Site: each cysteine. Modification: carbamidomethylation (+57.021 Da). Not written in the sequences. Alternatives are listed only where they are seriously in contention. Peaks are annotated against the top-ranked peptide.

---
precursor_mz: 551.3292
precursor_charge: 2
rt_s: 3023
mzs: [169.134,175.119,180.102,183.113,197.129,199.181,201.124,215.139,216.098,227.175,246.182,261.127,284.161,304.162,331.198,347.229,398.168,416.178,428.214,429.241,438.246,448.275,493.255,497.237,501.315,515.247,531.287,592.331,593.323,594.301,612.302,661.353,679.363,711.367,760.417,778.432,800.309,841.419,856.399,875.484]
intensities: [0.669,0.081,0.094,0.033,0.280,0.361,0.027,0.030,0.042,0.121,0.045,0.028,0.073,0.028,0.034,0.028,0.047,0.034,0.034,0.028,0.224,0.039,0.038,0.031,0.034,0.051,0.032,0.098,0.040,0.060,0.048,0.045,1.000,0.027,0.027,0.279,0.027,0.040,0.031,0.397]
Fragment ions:
  679.363 y7+
  169.134 internal PV-CO
  875.484 y9+
  199.181 a2+
  197.129 internal PV
  778.432 y8+
  438.246 y9++
  227.175 b2+
  592.331 y6+
  284.161 internal PVS
  246.182 y2+
  661.353 y7-H2O+
  448.275 y4+
  428.214 internal PVSGS
  183.113 internal TV-H2O
  347.229 y3+
  429.241 y9-H2O++
  760.417 y8-H2O+
  201.124 internal TV
What it could be:
1. LLPVSGSTTVK (confidence 99%)
Molecular formula: C49H88N12O16
Mass error: -0.3 ppm
Backbone bonds with an ion: 7 of 10
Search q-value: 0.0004
Protein: Solute-binding protein family 5 domain-containing protein (THAPSDRAFT_bd938, B8LEL7)
Location: 198-208

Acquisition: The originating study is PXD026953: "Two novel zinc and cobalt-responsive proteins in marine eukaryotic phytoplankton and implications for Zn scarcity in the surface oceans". Recorded for this sample: organism: Thalassiosira pseudonana; strain: CCMP1335; material: whole cells; treatment: cobalt added (no zinc); time: log phase; medium: EDTA-buffered trace metal seawater medium. Enzyme: trypsin. These spectra were measured on Q Exactive.